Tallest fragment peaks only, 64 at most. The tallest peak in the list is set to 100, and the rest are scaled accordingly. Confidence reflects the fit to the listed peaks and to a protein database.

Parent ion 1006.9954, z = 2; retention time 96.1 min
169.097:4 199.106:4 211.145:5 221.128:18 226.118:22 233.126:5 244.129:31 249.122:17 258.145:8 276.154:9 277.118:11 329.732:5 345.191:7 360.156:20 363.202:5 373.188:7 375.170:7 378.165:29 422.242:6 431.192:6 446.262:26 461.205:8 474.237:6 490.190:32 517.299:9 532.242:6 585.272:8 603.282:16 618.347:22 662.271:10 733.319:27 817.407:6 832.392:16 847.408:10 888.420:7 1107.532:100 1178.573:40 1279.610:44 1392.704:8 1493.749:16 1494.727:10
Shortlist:
1. AATFETLTAPYNDTAAVEK, high
Modified residues: none | Precursor mass error: +1.2 ppm | Intensity explained: 77% | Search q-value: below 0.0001 | Species: Glycine max | Measured neutral mass: 2011.976 Da
Fragment ions: {"1107.532": "y10", "1279.610": "y12", "1178.573": "y11", "490.190": "int(PYND)", "244.129": "b3", "378.165": "int(TFE)", "446.262": "y4", "226.118": "b3-H2O", "618.347": "y6", "360.156": "int(TFE-H2O)", "221.128": "int(TF-CO)", "249.122": "int(TF)", "1493.749": "y14", "603.282": "b6-H2O", "277.118": "int(FE)", "847.408": "y8", "276.154": "y2", "517.299": "y5", "1392.704": "y13", "258.145": "y2-H2O", "373.188": "b4-H2O", "817.407": "b8-H2O", "169.097": "int(AP)"}

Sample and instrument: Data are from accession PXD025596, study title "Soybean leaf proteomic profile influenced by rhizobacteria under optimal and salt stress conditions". This one is from Glycine max. Sample details: material: leaf; setting: growth chamber, vermiculite; time: 28 days after planting. Digestion was done with trypsin. The instrument used was Q Exactive HF.